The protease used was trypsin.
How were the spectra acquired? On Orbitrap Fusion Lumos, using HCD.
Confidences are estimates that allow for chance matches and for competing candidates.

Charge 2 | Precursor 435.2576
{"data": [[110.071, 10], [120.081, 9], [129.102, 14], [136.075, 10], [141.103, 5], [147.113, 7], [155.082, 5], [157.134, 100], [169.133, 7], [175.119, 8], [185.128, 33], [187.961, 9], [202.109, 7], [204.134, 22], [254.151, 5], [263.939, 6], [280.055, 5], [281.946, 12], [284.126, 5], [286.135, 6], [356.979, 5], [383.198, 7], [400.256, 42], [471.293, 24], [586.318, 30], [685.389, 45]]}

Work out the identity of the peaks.
147.113: y1
204.134: y2
400.256: y4
471.293: y5
586.318: y6
685.389: y7
185.128: b2
129.102: y1-H2O
157.134: a2
254.151: int. PVG
284.126: int. DAP

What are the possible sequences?
AIVDAPVGK
Confidence in the match: 0.99
Other possibilities: -